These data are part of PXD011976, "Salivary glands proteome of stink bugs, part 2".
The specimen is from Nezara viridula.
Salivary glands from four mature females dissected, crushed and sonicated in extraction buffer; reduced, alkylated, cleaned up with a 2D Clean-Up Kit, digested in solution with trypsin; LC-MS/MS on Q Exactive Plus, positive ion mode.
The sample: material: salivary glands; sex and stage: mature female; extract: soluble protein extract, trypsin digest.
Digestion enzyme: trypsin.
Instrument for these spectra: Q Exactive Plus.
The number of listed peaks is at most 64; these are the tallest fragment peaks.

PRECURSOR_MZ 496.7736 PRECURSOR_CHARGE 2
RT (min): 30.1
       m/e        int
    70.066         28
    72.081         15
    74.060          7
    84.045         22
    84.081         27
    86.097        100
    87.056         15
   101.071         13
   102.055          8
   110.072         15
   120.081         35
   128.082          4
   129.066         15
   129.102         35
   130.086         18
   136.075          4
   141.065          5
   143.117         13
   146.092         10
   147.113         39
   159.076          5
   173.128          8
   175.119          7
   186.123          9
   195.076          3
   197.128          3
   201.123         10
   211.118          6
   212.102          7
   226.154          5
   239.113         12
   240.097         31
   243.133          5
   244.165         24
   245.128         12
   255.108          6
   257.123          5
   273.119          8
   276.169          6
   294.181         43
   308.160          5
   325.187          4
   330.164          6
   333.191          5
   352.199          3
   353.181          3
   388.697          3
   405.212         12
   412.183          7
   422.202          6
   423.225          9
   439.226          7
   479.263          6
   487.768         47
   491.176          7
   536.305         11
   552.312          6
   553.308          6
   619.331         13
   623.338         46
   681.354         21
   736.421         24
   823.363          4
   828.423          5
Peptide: QQISLEFK 99%
Calculated mass: 991.5338 Da | Matched intensity: 67% | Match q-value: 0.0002 | Protein's organism: Nezara viridula
Peak labels:
147.113 y1
294.181 y2
423.225 y3
536.305 y4
623.338 y5
736.421 y6
257.123 b2
129.102 y1-18
130.086 y1-17
276.169 y2-18
405.212 y3-18
239.113 b2-18
240.097 b2-17
352.199 b3-18
353.181 b3-17
439.226 b4-18
552.312 b5-18
681.354 b6-18
828.423 b7-18
101.071 a1
487.768 precursor-18^2
173.128 int. IS-28
201.123 int. IS
243.133 int. LE
330.164 int. SLE
84.045 Imm-E-18
84.081 Imm-K-17
86.097 Imm-L/I
102.055 Imm-E
120.081 Imm-F